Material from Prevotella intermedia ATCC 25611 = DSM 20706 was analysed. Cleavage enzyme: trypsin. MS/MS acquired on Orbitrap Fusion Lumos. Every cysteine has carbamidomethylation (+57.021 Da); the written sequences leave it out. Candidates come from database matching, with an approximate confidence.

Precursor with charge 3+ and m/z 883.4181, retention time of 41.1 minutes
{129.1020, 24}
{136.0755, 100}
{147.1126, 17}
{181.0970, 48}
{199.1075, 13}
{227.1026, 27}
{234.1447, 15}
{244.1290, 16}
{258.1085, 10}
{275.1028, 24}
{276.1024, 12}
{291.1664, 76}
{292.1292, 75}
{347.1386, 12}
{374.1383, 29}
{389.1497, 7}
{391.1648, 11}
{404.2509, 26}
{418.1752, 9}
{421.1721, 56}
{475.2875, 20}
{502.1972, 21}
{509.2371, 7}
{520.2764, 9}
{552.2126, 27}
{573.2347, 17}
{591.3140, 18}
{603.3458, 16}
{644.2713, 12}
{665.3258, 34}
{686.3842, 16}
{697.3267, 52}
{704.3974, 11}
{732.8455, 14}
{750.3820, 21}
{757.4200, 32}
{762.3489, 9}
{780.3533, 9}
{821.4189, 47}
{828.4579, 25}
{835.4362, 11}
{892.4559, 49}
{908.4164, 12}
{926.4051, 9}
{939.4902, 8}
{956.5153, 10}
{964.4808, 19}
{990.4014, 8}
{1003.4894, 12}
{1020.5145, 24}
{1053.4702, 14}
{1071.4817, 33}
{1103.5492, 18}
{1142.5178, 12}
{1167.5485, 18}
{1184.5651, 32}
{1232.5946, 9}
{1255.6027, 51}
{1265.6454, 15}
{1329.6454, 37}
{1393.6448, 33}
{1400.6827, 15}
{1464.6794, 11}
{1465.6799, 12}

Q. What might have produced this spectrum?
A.
1. YQEMIDKYIAPEM(+15.99)QAAM(+15.99)QAIGSK [99%]

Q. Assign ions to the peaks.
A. y1-H2O = 129.1020, immonium Y = 136.0755, y1 = 147.1126, int(PE-CO) = 199.1075, int(PE) = 227.1026, y2 = 234.1447, int(DK) = 244.1290, int(QE) = 258.1085, b2-NH3 = 275.1028, int(M(+15.99)Q) = 276.1024, y3 = 291.1664, b2 = 292.1292, int(M(+15.99)QA) = 347.1386, int(PEM(+15.99)) = 374.1383, int(QEM) = 389.1497, y4 = 404.2509, int(M(+15.99)QAA) = 418.1752, b3 = 421.1721, y5 = 475.2875, int(PEM(+15.99)Q) = 502.1972, int(IDKY) = 520.2764, b4 = 552.2126, int(PEM(+15.99)QA) = 573.2347, y6 = 603.3458, int(PEM(+15.99)QAA) = 644.2713, y13-CH4SO^2 = 665.3258, y7-CH4SO = 686.3842, y13^2 = 697.3267, y14^2 = 732.8455, y7 = 750.3820, y8-CH4SO = 757.4200, y8 = 821.4189, y9-CH4SO = 828.4579, y9 = 892.4559, b7 = 908.4164, y10-CH4SO = 956.5153, y10-NH3 = 1003.4894, y10 = 1020.5145, b8-H2O = 1053.4702, b8 = 1071.4817, y11-CH4SO = 1103.5492, y11 = 1167.5485, b9 = 1184.5651, y12-CH4SO = 1232.5946, b10 = 1255.6027, y13-CH4SO = 1329.6454, y13 = 1393.6448, y14-CH4SO = 1400.6827, y14 = 1464.6794, y14+i = 1465.6799

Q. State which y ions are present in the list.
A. y1, y2, y3, y4, y5, y6, y7, y8, y9, y10, y11, y13 and y14.

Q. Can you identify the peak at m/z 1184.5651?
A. m/z 1184.5651 is labelled b9, which refers to the first 9 residues (YQEMIDKYI), charge 1+.